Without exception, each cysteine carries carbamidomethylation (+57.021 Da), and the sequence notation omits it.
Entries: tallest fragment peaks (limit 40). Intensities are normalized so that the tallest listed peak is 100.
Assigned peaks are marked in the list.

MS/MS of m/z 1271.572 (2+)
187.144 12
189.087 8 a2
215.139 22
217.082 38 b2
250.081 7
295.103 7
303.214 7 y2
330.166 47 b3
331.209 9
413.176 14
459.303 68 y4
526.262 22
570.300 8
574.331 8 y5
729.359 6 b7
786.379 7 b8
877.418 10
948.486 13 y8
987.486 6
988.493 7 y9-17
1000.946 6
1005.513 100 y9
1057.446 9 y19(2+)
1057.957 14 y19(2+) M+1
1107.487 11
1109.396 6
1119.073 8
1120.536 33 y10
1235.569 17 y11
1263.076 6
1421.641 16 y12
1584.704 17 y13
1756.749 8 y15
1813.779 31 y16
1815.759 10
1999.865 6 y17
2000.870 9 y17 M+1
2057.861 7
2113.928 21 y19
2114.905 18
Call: SELVGGWGGDYWDDGPNYDGVRK
Estimated confidence: 0.99
PTMs: none
Elemental formula: C113H156N30O38
Calculated mass: 2541.1197 Da
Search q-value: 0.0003
Observed mass: 2541.129 Da

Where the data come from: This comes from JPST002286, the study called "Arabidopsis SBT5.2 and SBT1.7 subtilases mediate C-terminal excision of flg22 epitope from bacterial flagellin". Conditions of this sample: organism: Arabidopsis thaliana; strain: Columbia; material: native 2D gel piece of submerged culture medium; genotype: wild type; medium: B5 liquid medium with 1% sucrose; extract: in-gel Lys-C/trypsin digest; in-gel activity: highest active spot. The peptides come from proteins digested with trypsin. MS2 spectra: HCD, acquired on Q Exactive.